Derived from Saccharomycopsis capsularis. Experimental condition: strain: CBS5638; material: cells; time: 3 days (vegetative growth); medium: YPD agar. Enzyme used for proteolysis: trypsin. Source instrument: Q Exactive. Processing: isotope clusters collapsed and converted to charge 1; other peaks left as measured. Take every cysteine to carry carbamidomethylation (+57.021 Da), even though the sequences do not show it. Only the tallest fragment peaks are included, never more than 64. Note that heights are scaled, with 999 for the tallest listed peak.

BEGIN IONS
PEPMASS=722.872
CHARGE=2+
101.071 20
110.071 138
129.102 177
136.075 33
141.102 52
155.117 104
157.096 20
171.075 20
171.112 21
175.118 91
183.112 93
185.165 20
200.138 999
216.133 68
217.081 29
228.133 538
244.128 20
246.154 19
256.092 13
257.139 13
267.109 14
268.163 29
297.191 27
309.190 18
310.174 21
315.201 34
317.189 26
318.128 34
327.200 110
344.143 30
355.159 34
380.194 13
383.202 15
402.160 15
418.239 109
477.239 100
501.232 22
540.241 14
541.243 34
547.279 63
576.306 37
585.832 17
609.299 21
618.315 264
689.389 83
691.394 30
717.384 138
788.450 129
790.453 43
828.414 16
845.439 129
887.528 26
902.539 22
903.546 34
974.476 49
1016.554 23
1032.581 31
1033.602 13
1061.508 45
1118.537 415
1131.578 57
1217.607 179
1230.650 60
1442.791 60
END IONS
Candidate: NIVGSEQVAETAAR (confidence 99%)
Elemental formula: C59H101N19O23; Calculated monoisotopic mass: 1443.7318 Da; Intensity explained: 69%; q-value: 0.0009; Protein: Chaperone ATPase (DASC09_013090, A0AAV5QGY0); Peptide ends: one end was not made by the enzyme; Order not shown by the fragments: N1-I2
Identified fragments: 101.071 [imm(Q)], 129.102 [int. VG-CO], 157.096 [int. VG], 171.112 [int. VA], 175.118 [y1], 200.138 [a2], 217.081 [int. SE], 228.133 [b2], 244.128 [int. VGS], 246.154 [y2], 309.190 [b3-H2O], 310.174 [b3-NH3], 317.189 [y3], 327.200 [b3], 402.160 [int. GSEQ], 418.239 [y4], 547.279 [y5], 609.299 [y12++], 618.315 [y6], 717.384 [y7], 828.414 [y8-NH3], 845.439 [y8], 974.476 [y9], 1061.508 [y10], 1118.537 [y11], 1217.607 [y12]